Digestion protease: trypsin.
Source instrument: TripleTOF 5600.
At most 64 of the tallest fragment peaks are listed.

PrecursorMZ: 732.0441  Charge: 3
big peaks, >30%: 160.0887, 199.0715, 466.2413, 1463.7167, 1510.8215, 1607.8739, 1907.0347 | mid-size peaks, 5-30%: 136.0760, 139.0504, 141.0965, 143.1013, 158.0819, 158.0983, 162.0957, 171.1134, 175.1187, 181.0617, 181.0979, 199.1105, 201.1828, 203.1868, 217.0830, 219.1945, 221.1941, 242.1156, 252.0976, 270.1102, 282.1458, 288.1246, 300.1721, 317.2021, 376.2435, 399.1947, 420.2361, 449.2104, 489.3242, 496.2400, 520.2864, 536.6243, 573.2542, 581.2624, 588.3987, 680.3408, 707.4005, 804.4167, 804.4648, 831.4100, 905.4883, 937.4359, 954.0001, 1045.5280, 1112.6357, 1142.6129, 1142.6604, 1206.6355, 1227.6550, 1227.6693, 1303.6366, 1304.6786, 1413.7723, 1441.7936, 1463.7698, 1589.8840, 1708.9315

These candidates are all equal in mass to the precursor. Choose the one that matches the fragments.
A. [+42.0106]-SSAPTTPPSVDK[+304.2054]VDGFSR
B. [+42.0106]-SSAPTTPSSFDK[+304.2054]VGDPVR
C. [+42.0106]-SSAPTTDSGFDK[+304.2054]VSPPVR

Option A. The number of matched b and y ions is 15 for A, 9 for B and 8 for C.

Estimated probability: 99%
Peak assignments: int. PT-CO = 171.1134, y1 = 175.1187, int. PT-H2O = 181.0979, b2-H2O = 199.0715, int. PT = 199.1105, b2 = 217.0830, b3-H2O = 270.1102, int. PPS = 282.1458, b3 = 288.1246, y4-NH3 = 449.2104, y4 = 466.2413, int. PPSVD = 496.2400, y5 = 581.2624, y6 = 680.3408, y14(2+) = 905.4883, y15(2+) = 954.0001, y7 = 1112.6357, y8 = 1227.6693, y10 = 1413.7723, y11 = 1510.8215, y12-H2O = 1589.8840, y12 = 1607.8739, y13 = 1708.9315, y15 = 1907.0347